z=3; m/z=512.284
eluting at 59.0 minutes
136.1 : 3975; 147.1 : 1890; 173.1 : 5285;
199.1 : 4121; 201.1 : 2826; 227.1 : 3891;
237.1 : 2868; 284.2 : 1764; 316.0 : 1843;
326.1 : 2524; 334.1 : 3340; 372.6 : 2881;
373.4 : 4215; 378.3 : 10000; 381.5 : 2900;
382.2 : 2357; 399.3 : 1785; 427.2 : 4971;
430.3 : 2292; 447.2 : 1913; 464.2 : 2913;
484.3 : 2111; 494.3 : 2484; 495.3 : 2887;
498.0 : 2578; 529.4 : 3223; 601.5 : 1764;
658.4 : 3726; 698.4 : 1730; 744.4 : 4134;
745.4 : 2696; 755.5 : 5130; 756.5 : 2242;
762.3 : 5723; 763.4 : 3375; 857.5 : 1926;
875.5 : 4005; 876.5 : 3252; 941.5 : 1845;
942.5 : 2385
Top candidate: YTSIVDTPEVVLAK
ID confidence: fairly high
Chemical formula: C70H115N15O23
Calculated mass: 1533.8290 Da
Cleavages seen: 5 of 13
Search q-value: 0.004
Protein match: Nebulin (NEB, P20929)
Protein positions: 5615-5628
Taxon: Homo sapiens
Observed mass: 1533.830 Da
Order not shown by the fragments: Y1-T7, V11-A13
Matched peaks:
136.1 : 3975 Imm-Y; 147.1 : 1890 y1; 173.1 : 5285 ?;
199.1 : 4121 ?; 201.1 : 2826 y2-NH3; 227.1 : 3891 ?;
237.1 : 2868 a2; 284.2 : 1764 ?; 316.0 : 1843 ?;
326.1 : 2524 ?; 334.1 : 3340 b3-H2O; 372.6 : 2881 ?;
373.4 : 4215 ?; 378.3 : 10000 y7²⁺; 381.5 : 2900 ?;
382.2 : 2357 ?; 399.3 : 1785 ?; 427.2 : 4971 ?;
430.3 : 2292 y4; 447.2 : 1913 b4-H2O; 464.2 : 2913 ?;
484.3 : 2111 ?; 494.3 : 2484 ?; 495.3 : 2887 ?;
498.0 : 2578 ?; 529.4 : 3223 y5; 601.5 : 1764 ?;
658.4 : 3726 y6; 698.4 : 1730 ?; 744.4 : 4134 ?;
745.4 : 2696 ?; 755.5 : 5130 y7; 756.5 : 2242 y7 iso1;
762.3 : 5723 ?; 763.4 : 3375 ?; 857.5 : 1926 ?;
875.5 : 4005 ?; 876.5 : 3252 ?; 941.5 : 1845 ?;
942.5 : 2385 ?

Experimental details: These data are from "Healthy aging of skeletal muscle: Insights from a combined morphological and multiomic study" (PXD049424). Sample origin: Homo sapiens. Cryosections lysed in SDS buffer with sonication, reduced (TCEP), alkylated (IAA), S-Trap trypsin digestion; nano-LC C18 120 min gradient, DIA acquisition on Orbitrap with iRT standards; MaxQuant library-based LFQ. Proteolysis was carried out with trypsin. Acquisition: HCD on Orbitrap Fusion Lumos. Fragment masses are of low resolution, good to about 0.5 m/z.